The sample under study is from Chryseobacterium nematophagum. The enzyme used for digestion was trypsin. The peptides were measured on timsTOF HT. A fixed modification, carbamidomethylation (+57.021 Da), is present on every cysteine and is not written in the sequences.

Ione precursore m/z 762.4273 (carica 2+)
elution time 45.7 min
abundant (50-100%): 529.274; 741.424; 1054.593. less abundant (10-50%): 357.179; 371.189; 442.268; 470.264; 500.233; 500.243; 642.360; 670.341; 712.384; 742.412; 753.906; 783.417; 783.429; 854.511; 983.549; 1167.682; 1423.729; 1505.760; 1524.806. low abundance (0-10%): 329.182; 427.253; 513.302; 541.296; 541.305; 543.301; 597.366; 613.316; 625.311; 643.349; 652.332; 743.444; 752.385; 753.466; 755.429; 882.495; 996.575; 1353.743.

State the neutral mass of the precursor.
The m/z less the proton mass (1.00728), all multiplied by 2, is 1522.840 Da.

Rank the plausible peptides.
  AVGEIAEIVLPNGNK: 0.99

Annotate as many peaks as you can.
| m/z | ion |
|---|---|
| 529.274 | y5+ |
| 741.424 | y7+ |
| 1054.593 | y10+ |
| 854.511 | y8+ |
| 642.360 | y6+ |
| 670.341 | b7+ |
| 983.549 | y9+ |
| 1167.682 | y11+ |
| 470.264 | b5+ |
| 357.179 | b4+ |
| 442.268 | a5+ |
| 753.906 | precursor-NH3++ |
| 783.429 | b8+ |
| 882.495 | b9+ |
| 329.182 | a4+ |
| 513.302 | a6+ |
| 427.253 | int(IAEI) |
| 541.296 | b6+ |
| 755.429 | a8+ |
| 1353.743 | y13+ |
| 652.332 | b7-H2O+ |

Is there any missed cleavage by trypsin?
Zero.

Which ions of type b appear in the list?
b4, b5, b6, b7, b8 and b9.

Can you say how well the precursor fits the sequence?
m/z calculated: 762.4250. Resulting error: +3.0 ppm.